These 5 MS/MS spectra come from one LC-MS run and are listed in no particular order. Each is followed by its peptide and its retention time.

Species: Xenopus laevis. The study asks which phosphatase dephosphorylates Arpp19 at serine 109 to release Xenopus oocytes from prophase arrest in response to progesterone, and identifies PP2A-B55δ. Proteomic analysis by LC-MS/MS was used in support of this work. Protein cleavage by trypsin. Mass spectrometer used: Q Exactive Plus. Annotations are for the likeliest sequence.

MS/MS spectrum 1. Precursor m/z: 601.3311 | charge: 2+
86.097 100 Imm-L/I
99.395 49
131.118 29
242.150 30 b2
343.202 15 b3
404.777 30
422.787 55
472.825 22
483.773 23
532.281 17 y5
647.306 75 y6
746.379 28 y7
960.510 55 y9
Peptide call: LQTLVDASAQR - 0.99
RT (min): 26.3

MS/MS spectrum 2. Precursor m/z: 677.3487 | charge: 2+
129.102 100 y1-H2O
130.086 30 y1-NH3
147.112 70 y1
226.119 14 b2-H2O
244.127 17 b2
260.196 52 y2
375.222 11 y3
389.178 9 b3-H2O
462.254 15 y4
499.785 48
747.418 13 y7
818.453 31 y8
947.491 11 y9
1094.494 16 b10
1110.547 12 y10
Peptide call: KDYEAATLSDIK - 0.99
RT (min): 26.9

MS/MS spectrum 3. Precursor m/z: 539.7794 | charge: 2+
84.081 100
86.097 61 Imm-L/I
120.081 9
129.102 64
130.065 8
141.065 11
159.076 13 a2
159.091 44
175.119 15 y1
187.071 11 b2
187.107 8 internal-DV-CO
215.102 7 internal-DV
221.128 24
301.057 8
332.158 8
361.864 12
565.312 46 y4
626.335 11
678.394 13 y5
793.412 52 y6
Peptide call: ADVDIYQVR - 0.99
RT (min): 34.0

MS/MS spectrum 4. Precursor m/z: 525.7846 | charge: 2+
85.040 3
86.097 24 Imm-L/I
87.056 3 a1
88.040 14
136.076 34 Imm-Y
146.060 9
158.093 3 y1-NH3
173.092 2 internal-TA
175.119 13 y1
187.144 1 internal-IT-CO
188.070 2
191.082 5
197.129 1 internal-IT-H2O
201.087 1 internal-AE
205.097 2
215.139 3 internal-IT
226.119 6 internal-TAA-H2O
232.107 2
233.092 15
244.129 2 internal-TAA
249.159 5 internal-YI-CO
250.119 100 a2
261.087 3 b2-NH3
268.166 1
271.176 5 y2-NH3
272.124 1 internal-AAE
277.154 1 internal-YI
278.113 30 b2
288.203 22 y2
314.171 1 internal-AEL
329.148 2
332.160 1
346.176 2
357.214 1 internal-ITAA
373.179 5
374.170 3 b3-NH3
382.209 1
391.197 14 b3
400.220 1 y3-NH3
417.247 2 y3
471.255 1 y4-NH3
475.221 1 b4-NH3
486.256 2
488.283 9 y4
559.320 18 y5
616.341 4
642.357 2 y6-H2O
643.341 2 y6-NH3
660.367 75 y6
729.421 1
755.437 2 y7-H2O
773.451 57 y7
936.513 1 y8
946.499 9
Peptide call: NYITAAELR - 0.99
RT (min): 42.5

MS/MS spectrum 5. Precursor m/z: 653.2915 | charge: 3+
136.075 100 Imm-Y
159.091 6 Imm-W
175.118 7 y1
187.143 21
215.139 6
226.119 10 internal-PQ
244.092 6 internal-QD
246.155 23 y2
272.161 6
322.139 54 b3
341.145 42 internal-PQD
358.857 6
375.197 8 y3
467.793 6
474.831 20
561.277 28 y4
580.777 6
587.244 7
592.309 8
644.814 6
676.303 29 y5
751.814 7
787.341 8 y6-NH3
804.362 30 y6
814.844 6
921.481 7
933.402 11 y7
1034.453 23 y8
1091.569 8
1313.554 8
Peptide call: TGYVPQDYTEQDWEAR - 0.99
RT (min): 43.5